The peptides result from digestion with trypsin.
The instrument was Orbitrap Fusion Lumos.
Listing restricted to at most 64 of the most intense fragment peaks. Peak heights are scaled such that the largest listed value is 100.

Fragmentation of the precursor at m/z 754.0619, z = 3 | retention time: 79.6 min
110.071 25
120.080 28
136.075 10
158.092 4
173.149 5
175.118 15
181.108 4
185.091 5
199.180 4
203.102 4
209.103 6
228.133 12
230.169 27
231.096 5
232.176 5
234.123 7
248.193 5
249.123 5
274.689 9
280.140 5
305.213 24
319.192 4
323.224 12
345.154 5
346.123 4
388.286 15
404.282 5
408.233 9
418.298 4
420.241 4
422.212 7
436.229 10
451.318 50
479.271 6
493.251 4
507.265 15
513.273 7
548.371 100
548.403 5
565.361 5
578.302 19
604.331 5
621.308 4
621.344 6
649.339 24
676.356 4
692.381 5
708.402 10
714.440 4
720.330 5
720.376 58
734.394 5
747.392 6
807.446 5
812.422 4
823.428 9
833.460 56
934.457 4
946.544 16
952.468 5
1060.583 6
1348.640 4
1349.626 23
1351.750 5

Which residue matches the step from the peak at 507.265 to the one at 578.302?
The residue mass of alanine (A) is 71.037, which matches the gap of 71.037.

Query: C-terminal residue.
That is lysine (K).

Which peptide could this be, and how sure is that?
{"VQAHAAAALINFTEDC(+57.02)PK(+304.21)": "very strong"}

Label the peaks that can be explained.
mz,ion
110.071,immonium H
120.080,immonium F
181.108,int AH-CO
203.102,int TE-CO
209.103,int AH
228.133,b2
231.096,int TE
249.123,int FT
274.689,y2^2
280.140,int AHA
305.213,whole tag
346.123,int TED
408.233,a4
436.229,b4
451.318,y1
479.271,a5
507.265,b5
548.371,y2
578.302,b6
604.331,b12^2
621.344,a7
649.339,b7
692.381,a8
708.402,y3
720.376,b8
823.428,y4
833.460,b9
934.457,y5-H2O
946.544,b10
952.468,y5
1060.583,b11

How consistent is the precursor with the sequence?
By calculation the m/z is 754.0620, which means an error of -0.2 ppm.

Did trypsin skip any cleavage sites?
The peptide contains none.

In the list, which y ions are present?
y1, y2, y3, y4 and y5.

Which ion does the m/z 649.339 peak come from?
The ion at m/z 649.339 is b7, corresponding to the first 7 residues (VQAHAAA), charge 1+.